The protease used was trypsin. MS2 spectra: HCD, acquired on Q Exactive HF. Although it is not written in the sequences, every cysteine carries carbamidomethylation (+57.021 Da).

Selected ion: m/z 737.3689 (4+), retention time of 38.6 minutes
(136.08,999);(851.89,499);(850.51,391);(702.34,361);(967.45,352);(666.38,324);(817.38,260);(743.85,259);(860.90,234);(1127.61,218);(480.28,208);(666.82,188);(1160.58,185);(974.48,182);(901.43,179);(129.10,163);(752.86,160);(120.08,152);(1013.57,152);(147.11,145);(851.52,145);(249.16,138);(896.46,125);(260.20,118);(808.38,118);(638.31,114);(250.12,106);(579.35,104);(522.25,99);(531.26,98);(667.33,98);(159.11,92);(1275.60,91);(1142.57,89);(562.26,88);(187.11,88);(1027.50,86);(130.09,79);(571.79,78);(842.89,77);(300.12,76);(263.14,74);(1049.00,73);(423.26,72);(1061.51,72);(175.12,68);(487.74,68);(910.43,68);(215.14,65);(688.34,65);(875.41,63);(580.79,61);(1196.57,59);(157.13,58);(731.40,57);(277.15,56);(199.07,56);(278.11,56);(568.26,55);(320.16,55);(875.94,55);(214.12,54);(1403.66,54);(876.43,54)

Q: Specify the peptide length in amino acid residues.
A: Residues: 28.

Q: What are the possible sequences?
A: TGSLQHHNVSVN[+0.9840]GATESVNYLASVGYLK (confident, 99%)

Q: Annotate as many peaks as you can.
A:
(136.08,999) immonium Y;(851.89,499) b(17)-H2O²⁺;(850.51,391) y(8);(702.34,361) b(14)²⁺;(967.45,352) b(19)²⁺;(666.38,324) y(6);(817.38,260) b(16)²⁺;(743.85,259) b(15)-H2O²⁺;(860.90,234) b(17)²⁺;(1127.61,218) y(10);(480.28,208) y(4);(666.82,188) b(13)²⁺;(1160.58,185) b(11);(974.48,182) b(9);(901.43,179) b(18)-H2O²⁺;(129.10,163) y(1)-H2O;(752.86,160) b(15)²⁺;(120.08,152) ?;(1013.57,152) y(9);(147.11,145) y(1);(851.52,145) ?;(249.16,138) YL-CO internal;(896.46,125) ?;(260.20,118) y(2);(808.38,118) b(16)-H2O²⁺;(638.31,114) b(12)²⁺;(250.12,106) NY-CO internal;(579.35,104) y(5);(522.25,99) b(10)-H2O²⁺;(531.26,98) b(10)²⁺;(667.33,98) ?;(159.11,92) VS-CO internal;(1275.60,91) b(12);(1142.57,89) b(11)-H2O;(562.26,88) ?;(187.11,88) VS internal;(1027.50,86) ?;(130.09,79) y(1)-NH3;(571.79,78) b(11)-H2O²⁺;(842.89,77) ?;(300.12,76) ?;(263.14,74) ?;(1049.00,73) ?;(423.26,72) y(3);(1061.51,72) b(10);(175.12,68) ?;(487.74,68) b(9)²⁺;(910.43,68) b(18)²⁺;(215.14,65) ?;(688.34,65) ?;(875.41,63) b(8);(580.79,61) b(11)²⁺;(1196.57,59) ?;(157.13,58) ?;(731.40,57) ?;(277.15,56) YL internal;(199.07,56) ?;(278.11,56) NY internal;(568.26,55) ?;(320.16,55) VGY internal;(875.94,55) ?;(214.12,54) NV internal;(1403.66,54) b(14);(876.43,54) ?